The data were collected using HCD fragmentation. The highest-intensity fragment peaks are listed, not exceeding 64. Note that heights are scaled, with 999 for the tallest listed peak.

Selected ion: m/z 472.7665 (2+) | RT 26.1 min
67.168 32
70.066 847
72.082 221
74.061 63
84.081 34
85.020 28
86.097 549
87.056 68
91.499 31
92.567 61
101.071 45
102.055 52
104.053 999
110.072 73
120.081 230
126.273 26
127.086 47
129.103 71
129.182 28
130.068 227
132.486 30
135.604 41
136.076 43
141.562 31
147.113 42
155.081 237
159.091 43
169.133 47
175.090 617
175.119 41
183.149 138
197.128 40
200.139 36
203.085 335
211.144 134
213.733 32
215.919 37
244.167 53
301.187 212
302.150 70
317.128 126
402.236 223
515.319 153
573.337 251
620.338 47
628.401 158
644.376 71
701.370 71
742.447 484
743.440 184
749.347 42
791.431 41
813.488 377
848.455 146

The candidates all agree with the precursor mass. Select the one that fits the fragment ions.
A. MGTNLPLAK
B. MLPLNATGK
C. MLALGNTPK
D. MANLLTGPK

Choice D, MANLLTGPK. A count of matched b and y ions gives 2 for A, 2 for B, 4 for C and 11 for D.

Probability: 99%
Annotated peaks:
imm. P 70.066
imm. T 74.061
imm. K-17 84.081
imm. L/I 86.097
imm. N 87.056
imm. M 104.053
int GP-28 127.086
y1-18 129.103
y1 147.113
int GP 155.081
a2 175.090
b2 203.085
y2 244.167
y3 301.187
b3 317.128
y4 402.236
y5 515.319
y6 628.401
b7 701.370
y7 742.447
y8 813.488